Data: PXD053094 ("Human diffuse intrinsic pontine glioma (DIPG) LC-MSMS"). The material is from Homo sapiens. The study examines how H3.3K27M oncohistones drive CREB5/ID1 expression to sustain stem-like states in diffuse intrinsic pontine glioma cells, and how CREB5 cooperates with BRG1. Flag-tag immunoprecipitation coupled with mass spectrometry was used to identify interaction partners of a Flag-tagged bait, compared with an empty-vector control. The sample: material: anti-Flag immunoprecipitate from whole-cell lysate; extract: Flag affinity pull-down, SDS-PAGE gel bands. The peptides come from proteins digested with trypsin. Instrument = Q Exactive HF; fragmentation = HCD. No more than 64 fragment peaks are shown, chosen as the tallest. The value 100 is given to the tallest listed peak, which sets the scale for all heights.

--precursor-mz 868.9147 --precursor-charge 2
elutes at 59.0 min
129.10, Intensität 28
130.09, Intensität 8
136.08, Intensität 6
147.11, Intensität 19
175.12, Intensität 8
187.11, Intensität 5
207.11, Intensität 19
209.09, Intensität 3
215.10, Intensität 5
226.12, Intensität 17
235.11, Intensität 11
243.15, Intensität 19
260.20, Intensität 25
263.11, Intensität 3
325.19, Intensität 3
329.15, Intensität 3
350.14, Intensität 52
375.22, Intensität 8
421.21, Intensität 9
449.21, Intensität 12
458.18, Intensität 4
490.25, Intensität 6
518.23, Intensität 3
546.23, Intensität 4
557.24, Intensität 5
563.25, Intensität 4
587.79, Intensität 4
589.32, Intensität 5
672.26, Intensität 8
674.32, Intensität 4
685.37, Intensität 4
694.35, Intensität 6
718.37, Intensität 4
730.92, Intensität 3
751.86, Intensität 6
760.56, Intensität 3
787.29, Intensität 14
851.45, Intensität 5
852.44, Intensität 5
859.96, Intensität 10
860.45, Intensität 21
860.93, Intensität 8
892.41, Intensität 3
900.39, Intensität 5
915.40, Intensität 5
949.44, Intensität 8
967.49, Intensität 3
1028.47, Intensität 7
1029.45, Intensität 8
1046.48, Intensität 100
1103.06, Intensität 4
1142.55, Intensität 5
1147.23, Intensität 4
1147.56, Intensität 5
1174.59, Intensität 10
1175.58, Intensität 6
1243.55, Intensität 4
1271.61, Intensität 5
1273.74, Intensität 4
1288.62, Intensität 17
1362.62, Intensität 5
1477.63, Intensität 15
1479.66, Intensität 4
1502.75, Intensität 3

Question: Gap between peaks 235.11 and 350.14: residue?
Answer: The distance between the peaks is 115.03, which fits the residue mass of aspartate (D), 115.03.

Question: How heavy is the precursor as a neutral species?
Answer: M = (m/z − 1.00728) × 2 = 1735.815 Da.

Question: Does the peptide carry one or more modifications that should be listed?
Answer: Yes, specifically propionamide on C9.

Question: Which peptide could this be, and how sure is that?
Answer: {"SFDVNKPGC[Propionamide]EVDDLK": "high"}

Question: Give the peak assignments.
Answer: 147.11: y1, 260.20: y2, 375.22: y3, 490.25: y4, 589.32: y5, 718.37: y6, 892.41: y7, 949.44: y8, 1046.48: y9, 1174.59: y10, 587.79: y10²⁺, 1288.62: y11, 694.35: y12²⁺, 751.86: y13²⁺, 235.11: b2, 350.14: b3, 449.21: b4, 563.25: b5, 1362.62: b12, 1477.63: b13, 129.10: y1-H2O, 130.09: y1-NH3, 1028.47: y9-H2O, 1029.45: y9-NH3, 1271.61: y11-NH3, 546.23: b5-NH3, 674.32: b6-NH3, 207.11: a2, 421.21: a4, 187.11: DV-CO internal, 215.10: DV internal, 243.15: NK internal, 263.11: FD internal, 329.15: DVN internal, 557.24: PGC[Propionamide]EV internal

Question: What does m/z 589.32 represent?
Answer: What appears at m/z 589.32 is y5, namely the last 5 residues (VDDLK), charge 1+.